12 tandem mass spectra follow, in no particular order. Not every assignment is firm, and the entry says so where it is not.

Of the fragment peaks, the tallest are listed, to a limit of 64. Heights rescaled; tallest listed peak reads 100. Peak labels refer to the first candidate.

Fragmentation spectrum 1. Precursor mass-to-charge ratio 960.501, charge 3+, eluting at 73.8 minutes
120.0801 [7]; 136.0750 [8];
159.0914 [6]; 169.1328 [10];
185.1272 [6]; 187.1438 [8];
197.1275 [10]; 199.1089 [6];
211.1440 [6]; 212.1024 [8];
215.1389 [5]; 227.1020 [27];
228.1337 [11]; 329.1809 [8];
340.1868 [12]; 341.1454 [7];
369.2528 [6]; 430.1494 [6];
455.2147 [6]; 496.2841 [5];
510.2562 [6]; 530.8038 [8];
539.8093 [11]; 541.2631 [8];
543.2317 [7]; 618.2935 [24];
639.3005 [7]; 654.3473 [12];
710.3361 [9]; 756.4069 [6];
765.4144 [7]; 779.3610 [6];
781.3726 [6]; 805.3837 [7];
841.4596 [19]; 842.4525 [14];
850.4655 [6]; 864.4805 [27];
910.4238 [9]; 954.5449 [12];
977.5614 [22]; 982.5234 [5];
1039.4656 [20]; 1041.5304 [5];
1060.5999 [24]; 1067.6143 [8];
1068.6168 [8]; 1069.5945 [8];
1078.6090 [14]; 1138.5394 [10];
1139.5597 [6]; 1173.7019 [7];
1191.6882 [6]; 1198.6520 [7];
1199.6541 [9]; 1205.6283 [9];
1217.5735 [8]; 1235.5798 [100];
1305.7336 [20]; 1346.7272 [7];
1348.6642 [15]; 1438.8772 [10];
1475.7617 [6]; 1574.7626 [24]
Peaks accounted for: none made
Putative peptide: unidentified

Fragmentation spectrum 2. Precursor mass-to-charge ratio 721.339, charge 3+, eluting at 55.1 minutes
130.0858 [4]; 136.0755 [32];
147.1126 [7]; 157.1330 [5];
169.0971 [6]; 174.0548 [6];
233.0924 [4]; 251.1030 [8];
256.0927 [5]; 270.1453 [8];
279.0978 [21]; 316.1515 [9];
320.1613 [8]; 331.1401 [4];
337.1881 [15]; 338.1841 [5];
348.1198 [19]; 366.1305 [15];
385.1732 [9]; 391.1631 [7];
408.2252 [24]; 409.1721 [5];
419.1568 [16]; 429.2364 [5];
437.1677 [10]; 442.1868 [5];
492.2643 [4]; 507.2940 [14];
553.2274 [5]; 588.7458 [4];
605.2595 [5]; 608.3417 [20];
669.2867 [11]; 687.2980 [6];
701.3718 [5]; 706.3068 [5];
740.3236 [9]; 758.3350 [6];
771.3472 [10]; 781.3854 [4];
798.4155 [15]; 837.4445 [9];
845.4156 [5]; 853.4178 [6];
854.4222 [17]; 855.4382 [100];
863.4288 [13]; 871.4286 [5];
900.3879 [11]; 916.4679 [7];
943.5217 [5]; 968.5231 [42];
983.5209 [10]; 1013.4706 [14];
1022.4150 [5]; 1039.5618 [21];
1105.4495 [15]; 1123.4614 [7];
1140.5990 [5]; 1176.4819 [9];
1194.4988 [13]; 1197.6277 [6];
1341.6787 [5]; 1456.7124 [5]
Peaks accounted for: 1039.5618 (y9), 1197.6277 (y11 +GT), 1341.6787 (y13 +GS), 1456.7124 (y14 +D), 863.4288 (y17²⁺ +PAT), 279.0978 (b2 +YD), 366.1305 (b3 +S), 437.1677 (b4 +A), 605.2595 (b6 +PA), 706.3068 (b7 +T), 1022.4150 (b11), 1123.4614 (b12 +T), 1194.4988 (b13 +A), 837.4445 (y7-H2O), 854.4222 (y17-H2O²⁺), 348.1198 (b3-H2O), 419.1568 (b4-H2O), 1105.4495 (b12-H2O), 1176.4819 (b13-H2O), 251.1030 (a2), 409.1721 (a4), 270.1453 (internal-PAT), 385.1732 (internal-PATD), 136.0755 (immonium Y)
Putative peptide: YDSAPATDGSGTALGWTVAWK[Label:13C(6)15N(2)]
Conf.: probable
Explained intensity: 38% | From protein: Streptavidin (P22629) | Location: 84-104

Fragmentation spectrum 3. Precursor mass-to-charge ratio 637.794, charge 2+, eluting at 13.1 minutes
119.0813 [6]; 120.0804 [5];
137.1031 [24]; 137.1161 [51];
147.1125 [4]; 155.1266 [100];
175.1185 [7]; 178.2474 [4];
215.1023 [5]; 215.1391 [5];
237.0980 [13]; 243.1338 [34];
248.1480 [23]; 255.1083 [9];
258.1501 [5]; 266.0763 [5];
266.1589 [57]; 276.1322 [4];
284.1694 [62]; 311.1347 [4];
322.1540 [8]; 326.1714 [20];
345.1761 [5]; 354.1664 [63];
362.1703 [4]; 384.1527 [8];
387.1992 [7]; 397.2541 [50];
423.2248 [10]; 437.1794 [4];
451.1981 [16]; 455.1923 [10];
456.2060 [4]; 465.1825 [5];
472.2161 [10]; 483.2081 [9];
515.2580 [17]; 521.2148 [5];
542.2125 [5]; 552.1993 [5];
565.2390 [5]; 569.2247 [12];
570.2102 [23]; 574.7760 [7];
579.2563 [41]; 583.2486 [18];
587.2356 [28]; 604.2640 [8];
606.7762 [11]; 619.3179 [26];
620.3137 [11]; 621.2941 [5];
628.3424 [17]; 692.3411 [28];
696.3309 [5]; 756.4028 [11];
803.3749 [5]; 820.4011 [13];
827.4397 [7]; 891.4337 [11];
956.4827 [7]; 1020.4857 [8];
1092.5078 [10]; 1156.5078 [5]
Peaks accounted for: 175.1185 (y1 +R), 322.1540 (y2 +M[Oxidation]), 451.1981 (y3 +E), 579.2563 (y4 +Q), 692.3411 (y5 +I), 820.4011 (y6 +Q), 891.4337 (y7 +A), 1020.4857 (y8 +E), 255.1083 (b2 +TH[Oxidation]), 384.1527 (b3 +E), 455.1923 (b4 +A), 583.2486 (b5 +Q), 696.3309 (b6 +I), 387.1992 (y3-CH4SO), 515.2580 (y4-CH4SO), 628.3424 (y5-CH4SO), 756.4028 (y6-CH4SO), 803.3749 (y6-NH3), 827.4397 (y7-CH4SO), 956.4827 (y8-CH4SO), 1156.5078 (y9-NH3), 237.0980 (b2-H2O), 437.1794 (b4-H2O), 565.2390 (b5-H2O)
Putative peptide: TH[Oxidation]EAQIQEM[Oxidation]R
Conf.: favoured

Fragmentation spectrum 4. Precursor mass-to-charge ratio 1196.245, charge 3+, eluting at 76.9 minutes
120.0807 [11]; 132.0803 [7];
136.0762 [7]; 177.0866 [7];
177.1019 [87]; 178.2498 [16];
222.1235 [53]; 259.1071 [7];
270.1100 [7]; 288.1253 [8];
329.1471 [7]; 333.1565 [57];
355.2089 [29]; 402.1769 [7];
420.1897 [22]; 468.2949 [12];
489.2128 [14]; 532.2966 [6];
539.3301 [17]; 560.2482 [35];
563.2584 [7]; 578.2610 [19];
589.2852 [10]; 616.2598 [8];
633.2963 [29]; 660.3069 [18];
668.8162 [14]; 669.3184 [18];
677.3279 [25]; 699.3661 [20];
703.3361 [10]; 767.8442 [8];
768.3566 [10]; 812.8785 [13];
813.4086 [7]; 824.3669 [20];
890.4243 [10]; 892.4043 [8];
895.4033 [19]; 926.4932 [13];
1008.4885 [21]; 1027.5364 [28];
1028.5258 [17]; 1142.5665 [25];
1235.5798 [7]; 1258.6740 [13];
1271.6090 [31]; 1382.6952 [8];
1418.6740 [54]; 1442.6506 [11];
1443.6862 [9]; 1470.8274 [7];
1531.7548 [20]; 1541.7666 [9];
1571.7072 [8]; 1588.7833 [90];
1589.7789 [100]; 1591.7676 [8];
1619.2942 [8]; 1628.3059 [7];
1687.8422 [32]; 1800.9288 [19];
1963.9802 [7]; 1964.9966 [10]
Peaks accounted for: 355.2089 (y3 +HAK), 468.2949 (y4 +I), 539.3301 (y5 +A), 699.3661 (y6 +C[Carbamidomethyl]), 926.4932 (y8 +NL), 1027.5364 (y9 +T), 1142.5665 (y10 +D), 1271.6090 (y11 +E), 1418.6740 (y12 +F), 1531.7548 (y13 +L), 1588.7833 (y14 +G), 1687.8422 (y15 +V), 1800.9288 (y16 +L), 1963.9802 (y17 +Y), 333.1565 (b2 +[Carbamidomethyl]-FQ), 420.1897 (b3 +S), 578.2610 (b5 +SA), 677.3279 (b6 +V), 824.3669 (b7 +M[Oxidation]), 895.4033 (b8 +A), 1008.4885 (b9 +L), 1619.2942 (y30-NH3²⁺), 402.1769 (b3-H2O), 489.2128 (b4-H2O), 560.2482 (b5-H2O), 660.3069 (b6-NH3), 177.1019 (a1), 329.1471 (internal-QEA), 120.0807 (immonium F), 136.0762 (immonium Y), 1589.7789 (y14 M+1), 1964.9966 (y17 M+1)
Putative peptide: [Carbamidomethyl]-FQSSAVM[Oxidation]ALQEASEAYLVGLFEDTNLC[Carbamidomethyl]AIHAK
Conf.: favoured

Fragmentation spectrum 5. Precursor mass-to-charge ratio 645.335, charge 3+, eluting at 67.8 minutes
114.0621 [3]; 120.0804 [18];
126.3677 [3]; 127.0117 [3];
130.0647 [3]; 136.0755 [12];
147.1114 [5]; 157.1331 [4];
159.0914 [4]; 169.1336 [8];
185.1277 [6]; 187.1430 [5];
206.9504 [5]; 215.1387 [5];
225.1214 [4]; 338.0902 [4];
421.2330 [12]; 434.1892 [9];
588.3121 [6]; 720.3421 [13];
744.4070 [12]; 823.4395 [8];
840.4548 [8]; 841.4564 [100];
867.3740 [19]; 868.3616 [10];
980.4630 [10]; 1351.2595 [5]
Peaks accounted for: 588.3121 (y5), 744.4070 (y7 +VG), 841.4564 (y8 +P), 421.2330 (y8²⁺), 185.1277 (b2 +LA), 720.3421 (b6), 867.3740 (b7 +M[Oxidation]), 980.4630 (b8 +I), 157.1331 (a2), 120.0804 (immonium F)
Putative peptide: LAMQEFM[Oxidation]ILPVGAANFR[Label:13C(6)15N(4)]
Conf.: favoured
Other contenders: LAM[Oxidation]QEFMILPVGAANFR[Label:13C(6)15N(4)] - outside chance
The fragments leave the site open.
From protein: Alpha-enolase (ENO1, P06733) | Location: 163-179

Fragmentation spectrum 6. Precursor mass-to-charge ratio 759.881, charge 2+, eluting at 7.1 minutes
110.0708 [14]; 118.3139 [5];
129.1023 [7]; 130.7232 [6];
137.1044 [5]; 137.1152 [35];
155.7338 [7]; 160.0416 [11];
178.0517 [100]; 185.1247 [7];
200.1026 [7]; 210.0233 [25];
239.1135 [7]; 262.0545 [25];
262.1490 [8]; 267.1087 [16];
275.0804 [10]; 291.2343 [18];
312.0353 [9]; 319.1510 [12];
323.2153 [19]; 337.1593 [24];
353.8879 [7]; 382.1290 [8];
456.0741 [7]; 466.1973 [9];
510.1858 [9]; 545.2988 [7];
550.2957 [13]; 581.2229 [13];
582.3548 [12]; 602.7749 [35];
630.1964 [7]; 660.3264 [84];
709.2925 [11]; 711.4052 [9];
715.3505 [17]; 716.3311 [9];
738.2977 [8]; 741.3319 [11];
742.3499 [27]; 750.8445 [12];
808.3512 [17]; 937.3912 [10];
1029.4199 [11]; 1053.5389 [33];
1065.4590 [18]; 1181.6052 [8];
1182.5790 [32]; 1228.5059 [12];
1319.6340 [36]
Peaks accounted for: 291.2343 (y2 +K[Label:13C(6)15N(2)]K[Label:13C(6)15N(2)]), 582.3548 (y4 +QY), 711.4052 (y5 +E), 1053.5389 (y8 +DQV), 1182.5790 (y9 +E), 1319.6340 (y10 +H), 660.3264 (y10²⁺), 200.1026 (b2 +AQ), 337.1593 (b3 +H), 466.1973 (b4 +E), 581.2229 (b5 +D), 709.2925 (b6 +Q), 808.3512 (b7 +V), 937.3912 (b8 +E), 1065.4590 (b9 +Q), 1228.5059 (b10 +Y), 137.1152 (y1-H2O), 715.3505 (y11-H2O²⁺), 319.1510 (b3-H2O), 239.1135 (internal-HE-CO), 267.1087 (internal-HE), 110.0708 (immonium H)
Putative peptide: AQHEDQVEQYK[Label:13C(6)15N(2)]K[Label:13C(6)15N(2)]
Conf.: secure
Explained intensity: 51% | From protein: Prelamin-A/C (LMNA, P02545) | Location: 250-261

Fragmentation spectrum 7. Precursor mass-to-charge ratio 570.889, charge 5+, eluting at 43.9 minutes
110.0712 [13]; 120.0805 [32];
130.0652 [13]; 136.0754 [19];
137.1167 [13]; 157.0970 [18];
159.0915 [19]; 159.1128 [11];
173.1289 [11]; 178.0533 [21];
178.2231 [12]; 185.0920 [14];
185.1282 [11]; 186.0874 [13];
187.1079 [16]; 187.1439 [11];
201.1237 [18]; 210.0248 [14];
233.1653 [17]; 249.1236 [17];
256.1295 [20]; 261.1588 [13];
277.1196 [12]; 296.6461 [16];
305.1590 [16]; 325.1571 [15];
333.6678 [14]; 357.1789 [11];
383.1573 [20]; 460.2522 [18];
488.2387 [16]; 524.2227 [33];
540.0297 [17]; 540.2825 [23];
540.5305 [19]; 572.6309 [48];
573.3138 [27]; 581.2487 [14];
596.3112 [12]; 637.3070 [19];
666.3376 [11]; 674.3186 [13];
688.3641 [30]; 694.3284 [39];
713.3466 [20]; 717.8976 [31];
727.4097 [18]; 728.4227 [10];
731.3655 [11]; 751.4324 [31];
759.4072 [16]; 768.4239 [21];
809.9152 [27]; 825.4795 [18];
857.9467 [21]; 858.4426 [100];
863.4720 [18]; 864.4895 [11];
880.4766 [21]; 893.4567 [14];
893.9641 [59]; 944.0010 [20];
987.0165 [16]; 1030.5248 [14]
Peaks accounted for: 809.9152 (y13²⁺), 540.2825 (y13³⁺), 858.4426 (y14²⁺ +P), 572.6309 (y14³⁺), 893.9641 (y15²⁺ +A), 596.3112 (y15³⁺), 987.0165 (y17²⁺ +SV), 1030.5248 (y18²⁺ +S), 524.2227 (b6), 637.3070 (b7 +L), 694.3284 (b8 +G), 137.1167 (y1-H2O), 666.3376 (a8), 256.1295 (internal-APS), 110.0712 (immonium H), 120.0805 (immonium F)
Putative peptide: GGHSGQLGPSSVAPSFR[Label:13C(6)15N(4)]PEDELEHLTK[Label:13C(6)15N(2)]
Conf.: probable
Explained intensity: 37% | From protein: Lipoma-preferred partner (LPP, Q93052) | Location: 372-398

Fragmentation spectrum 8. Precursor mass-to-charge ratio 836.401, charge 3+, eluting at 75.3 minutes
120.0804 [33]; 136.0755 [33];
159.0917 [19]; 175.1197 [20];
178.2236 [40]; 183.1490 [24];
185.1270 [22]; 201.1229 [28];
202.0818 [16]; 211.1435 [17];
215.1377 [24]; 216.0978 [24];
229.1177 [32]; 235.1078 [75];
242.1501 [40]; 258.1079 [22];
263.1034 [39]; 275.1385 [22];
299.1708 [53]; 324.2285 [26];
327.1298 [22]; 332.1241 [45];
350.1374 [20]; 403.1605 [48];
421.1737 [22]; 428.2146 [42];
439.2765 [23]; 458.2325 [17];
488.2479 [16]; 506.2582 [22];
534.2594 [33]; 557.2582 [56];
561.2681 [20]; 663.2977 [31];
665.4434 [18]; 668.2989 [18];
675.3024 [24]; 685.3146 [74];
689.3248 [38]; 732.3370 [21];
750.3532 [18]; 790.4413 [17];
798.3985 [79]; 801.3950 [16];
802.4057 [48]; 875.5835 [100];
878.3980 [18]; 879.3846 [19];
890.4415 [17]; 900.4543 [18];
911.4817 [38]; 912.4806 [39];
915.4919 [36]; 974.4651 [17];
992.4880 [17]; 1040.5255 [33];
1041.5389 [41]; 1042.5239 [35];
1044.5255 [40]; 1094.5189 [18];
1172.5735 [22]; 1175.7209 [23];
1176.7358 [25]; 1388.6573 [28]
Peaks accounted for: 175.1197 (y1 +R), 561.2681 (y4 +E[Methyl]EN), 689.3248 (y5 +Q), 802.4057 (y6 +L), 915.4919 (y7 +L), 1044.5255 (y8 +E), 1172.5735 (y9 +Q), 1388.6573 (y11 +DT), 263.1034 (b2 +DF), 350.1374 (b3 +S), 421.1737 (b4 +A), 534.2594 (b5 +L), 663.2977 (b6 +E), 878.3980 (b8 +SQ), 750.3532 (y12-NH3²⁺), 332.1241 (b3-H2O), 403.1605 (b4-H2O), 974.4651 (b9-NH3), 235.1078 (a2), 120.0804 (immonium F)
Putative peptide: DFSALESQLQDTQELLQE[Methyl]ENR
Conf.: uncertain
Other contenders: DFSALESQLQDTQELLQEE[Methyl]NR - uncertain
The fragments leave the site open.
From protein: Myosin-9 (MYH9, P35579) | Location: 1302-1322

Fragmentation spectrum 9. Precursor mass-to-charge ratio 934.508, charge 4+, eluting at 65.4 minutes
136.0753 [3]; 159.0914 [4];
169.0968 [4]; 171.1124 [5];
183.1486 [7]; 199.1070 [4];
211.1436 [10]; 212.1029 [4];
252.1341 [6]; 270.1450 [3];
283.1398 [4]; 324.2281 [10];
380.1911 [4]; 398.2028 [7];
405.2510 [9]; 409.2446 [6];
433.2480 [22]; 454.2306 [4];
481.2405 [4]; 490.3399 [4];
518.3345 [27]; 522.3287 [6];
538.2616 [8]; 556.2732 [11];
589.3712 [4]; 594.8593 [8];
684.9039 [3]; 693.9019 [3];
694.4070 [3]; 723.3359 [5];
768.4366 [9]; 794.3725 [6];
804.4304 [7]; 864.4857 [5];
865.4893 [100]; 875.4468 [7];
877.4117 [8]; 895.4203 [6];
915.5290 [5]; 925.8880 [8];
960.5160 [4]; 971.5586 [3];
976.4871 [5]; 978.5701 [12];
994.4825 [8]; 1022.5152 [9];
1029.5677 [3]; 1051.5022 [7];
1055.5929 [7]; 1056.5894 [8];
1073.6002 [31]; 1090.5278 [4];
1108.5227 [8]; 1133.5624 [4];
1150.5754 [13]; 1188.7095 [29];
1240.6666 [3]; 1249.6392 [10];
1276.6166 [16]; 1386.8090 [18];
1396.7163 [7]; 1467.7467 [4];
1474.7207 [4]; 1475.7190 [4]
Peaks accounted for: 768.4366 (y8), 865.4893 (y9 +P), 433.2480 (y9²⁺), 978.5701 (y10 +L), 1188.7095 (y12 +PL), 594.8593 (y12²⁺), 1386.8090 (y14 +PT), 693.9019 (y14²⁺), 556.2732 (b6), 960.5160 (b10), 1073.6002 (b11 +L), 684.9039 (y14-H2O²⁺), 538.2616 (b6-H2O), 1055.5929 (b11-H2O), 169.0968 (internal-PA), 171.1124 (internal-PT-CO), 183.1486 (internal-PL-CO), 199.1070 (internal-PT), 211.1436 (internal-PL), 212.1029 (internal-GGP), 252.1341 (internal-PAT-H2O), 270.1450 (internal-PAT), 283.1398 (internal-GGPA), 324.2281 (internal-PLL), 398.2028 (internal-PATQ), 405.2510 (internal-PPPL), 409.2446 (internal-PTPL), 454.2306 (internal-PPSAT), 518.3345 (internal-PPPLL), 522.3287 (internal-PTPLL), 694.4070 (y14²⁺ M+1), 1056.5894 (b11-H2O M+1)
Putative peptide: ASPATQPPPLLPPSATGPDATVGGPAPTPLLPPSATASVK[Label:13C(6)15N(2)]
Conf.: uncertain

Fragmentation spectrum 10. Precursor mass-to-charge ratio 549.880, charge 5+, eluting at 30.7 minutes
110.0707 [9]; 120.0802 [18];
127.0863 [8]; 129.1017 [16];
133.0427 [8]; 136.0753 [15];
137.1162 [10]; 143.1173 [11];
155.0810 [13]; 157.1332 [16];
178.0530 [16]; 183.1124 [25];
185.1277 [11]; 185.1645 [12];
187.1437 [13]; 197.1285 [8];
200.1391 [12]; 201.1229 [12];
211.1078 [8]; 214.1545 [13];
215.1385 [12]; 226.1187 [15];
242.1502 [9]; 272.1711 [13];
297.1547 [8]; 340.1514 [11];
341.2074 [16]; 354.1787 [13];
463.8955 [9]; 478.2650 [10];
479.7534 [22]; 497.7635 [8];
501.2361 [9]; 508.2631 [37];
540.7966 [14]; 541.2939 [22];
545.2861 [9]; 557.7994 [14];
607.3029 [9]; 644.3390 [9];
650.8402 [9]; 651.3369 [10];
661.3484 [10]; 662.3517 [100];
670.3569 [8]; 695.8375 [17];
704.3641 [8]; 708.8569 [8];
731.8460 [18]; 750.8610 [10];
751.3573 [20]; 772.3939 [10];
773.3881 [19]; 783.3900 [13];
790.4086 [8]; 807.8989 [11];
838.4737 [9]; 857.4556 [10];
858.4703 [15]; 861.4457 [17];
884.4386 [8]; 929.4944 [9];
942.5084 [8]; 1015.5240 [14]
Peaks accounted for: 341.2074 (y2 +WK[Label:13C(6)15N(2)]), 478.2650 (y3 +H), 662.3517 (y5 +PS), 790.4086 (y6 +Q), 861.4457 (y7 +A), 479.7534 (y8²⁺ +P), 1015.5240 (y9 +G), 508.2631 (y9²⁺), 557.7994 (y10²⁺ +V), 695.8375 (b12²⁺), 137.1162 (y1-H2O), 644.3390 (y5-H2O), 772.3939 (y6-H2O), 773.3881 (y6-NH3), 211.1078 (b2-NH3), 340.1514 (b3-NH3), 607.3029 (b11-NH3²⁺), 750.8610 (b13-H2O²⁺), 200.1391 (a2), 127.0863 (internal-GP-CO), 155.0810 (internal-GP), 183.1124 (internal-VT-H2O), 201.1229 (internal-VT), 214.1545 (internal-QL-CO), 226.1187 (internal-QP), 242.1502 (internal-QL), 297.1547 (internal-PAQ), 354.1787 (internal-GPAQ), 110.0707 (immonium H), 133.0427 (immonium C(cam))
Putative peptide: QVEVTVHK[Label:13C(6)15N(2)]GDEC[Carbamidomethyl]QLVGPAQPSHWK[Label:13C(6)15N(2)]
Conf.: probable
Explained intensity: 54% | From protein: Plectin (PLEC, Q15149) | Location: 954-977

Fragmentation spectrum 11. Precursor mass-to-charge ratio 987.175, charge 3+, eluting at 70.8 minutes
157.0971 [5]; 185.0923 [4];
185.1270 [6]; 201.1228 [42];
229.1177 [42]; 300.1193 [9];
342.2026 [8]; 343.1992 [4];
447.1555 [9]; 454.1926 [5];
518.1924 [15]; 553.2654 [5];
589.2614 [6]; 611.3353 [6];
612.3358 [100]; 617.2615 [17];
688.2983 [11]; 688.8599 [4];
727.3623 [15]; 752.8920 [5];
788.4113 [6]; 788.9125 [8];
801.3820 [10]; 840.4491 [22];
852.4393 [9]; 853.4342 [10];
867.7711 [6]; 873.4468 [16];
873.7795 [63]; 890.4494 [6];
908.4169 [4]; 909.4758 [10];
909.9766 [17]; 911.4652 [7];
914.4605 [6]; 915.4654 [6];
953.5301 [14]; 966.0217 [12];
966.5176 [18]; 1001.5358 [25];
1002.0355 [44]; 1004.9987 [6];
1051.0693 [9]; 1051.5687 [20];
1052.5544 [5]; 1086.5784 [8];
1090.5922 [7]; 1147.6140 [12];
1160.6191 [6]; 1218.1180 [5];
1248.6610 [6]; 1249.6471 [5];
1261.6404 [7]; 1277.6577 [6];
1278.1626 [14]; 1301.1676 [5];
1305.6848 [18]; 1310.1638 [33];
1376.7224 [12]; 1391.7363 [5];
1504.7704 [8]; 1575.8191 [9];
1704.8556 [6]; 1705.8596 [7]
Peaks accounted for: 185.1270 (y1 +R[Label:13C(6)15N(4)]), 343.1992 (y3 +SA), 612.3358 (y6 +PAT), 727.3623 (y7 +D), 840.4491 (y8 +I), 953.5301 (y9 +I), 1090.5922 (y10 +H), 1147.6140 (y11 +G), 1248.6610 (y12 +T), 1305.6848 (y13 +G), 1376.7224 (y14 +A), 688.8599 (y14²⁺), 1504.7704 (y15 +Q), 752.8920 (y15²⁺), 1575.8191 (y16 +A), 788.4113 (y16²⁺), 1704.8556 (y17 +E), 909.4758 (y18²⁺ +L), 966.0217 (y19²⁺ +L), 1001.5358 (y20²⁺ +A), 1051.0693 (y21²⁺ +V), 1086.5784 (y22²⁺ +A), 873.4468 (y26³⁺), 229.1177 (b2 +DL), 342.2026 (b3 +L), 1391.7363 (b14-CH4SO), 1249.6471 (b25-H2O²⁺), 201.1228 (a2), 157.0971 (internal-PS-CO), 185.0923 (internal-PS), 300.1193 (internal-PSD), 447.1555 (internal-PSDM[Oxidation]), 518.1924 (internal-PSDM[Oxidation]A), 617.2615 (internal-PSDM[Oxidation]AV), 788.9125 (y16²⁺ M+1), 909.9766 (y18²⁺ M+1), 966.5176 (y19²⁺ M+1), 1002.0355 (y20²⁺ M+1), 1051.5687 (y21²⁺ M+1), 1705.8596 (y17 M+1)
Putative peptide: DLLPSDM[Oxidation]AVALLEAQAGTGHIIDPATSAR[Label:13C(6)15N(4)]
Conf.: secure
Explained intensity: 71% | From protein: Plectin (PLEC, Q15149) | Location: 3184-3212

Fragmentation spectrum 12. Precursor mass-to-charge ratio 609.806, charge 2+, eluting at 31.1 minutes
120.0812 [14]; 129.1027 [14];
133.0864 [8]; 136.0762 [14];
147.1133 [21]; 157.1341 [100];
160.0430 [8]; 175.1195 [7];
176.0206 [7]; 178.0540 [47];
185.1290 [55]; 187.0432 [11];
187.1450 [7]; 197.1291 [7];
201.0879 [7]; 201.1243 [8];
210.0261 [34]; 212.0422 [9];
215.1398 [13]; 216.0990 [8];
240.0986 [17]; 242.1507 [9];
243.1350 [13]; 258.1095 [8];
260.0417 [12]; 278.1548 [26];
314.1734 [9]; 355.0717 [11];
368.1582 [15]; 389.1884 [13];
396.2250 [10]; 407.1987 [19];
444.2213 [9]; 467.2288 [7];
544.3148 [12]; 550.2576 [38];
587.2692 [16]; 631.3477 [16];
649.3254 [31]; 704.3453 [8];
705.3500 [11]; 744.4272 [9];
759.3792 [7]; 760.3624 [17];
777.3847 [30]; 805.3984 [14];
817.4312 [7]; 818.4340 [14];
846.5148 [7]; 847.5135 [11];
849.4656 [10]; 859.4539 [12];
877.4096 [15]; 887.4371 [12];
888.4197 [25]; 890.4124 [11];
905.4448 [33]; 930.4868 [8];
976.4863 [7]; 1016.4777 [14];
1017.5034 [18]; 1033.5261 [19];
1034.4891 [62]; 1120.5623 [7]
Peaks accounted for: 147.1133 (y1 +K), 278.1548 (y2 +M), 407.1987 (y3 +E), 550.2576 (y4 +E[Methyl]), 649.3254 (y5 +V), 777.3847 (y6 +Q), 905.4448 (y7 +Q), 1034.4891 (y8 +E), 185.1290 (b2 +AL), 314.1734 (b3 +E), 129.1027 (y1-H2O), 389.1884 (y3-H2O), 759.3792 (y6-H2O), 760.3624 (y6-NH3), 887.4371 (y7-H2O), 888.4197 (y7-NH3), 444.2213 (y7-H2O²⁺), 1016.4777 (y8-H2O), 157.1341 (a2), 215.1398 (internal-LE-CO), 240.0986 (internal-EQ-H2O), 243.1350 (internal-LE), 258.1095 (internal-EQ)
Putative peptide: ALEQQVE[Methyl]EMK
Conf.: probable
Explained intensity: 54% | From protein: Myosin-9 (MYH9, P35579) | Location: 1529-1538

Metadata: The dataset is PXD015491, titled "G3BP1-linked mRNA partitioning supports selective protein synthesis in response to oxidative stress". Material from Homo sapiens was analysed. Experimental condition: strain: PC-3; material: cells; extract: streptavidin pull-down of APEX-biotinylated proteins; silac mix: light empty-vector APEX control and heavy APEX-G3BP1. Digested with trypsin. Fragmentation was carried out by HCD, with Orbitrap Fusion Lumos as the instrument.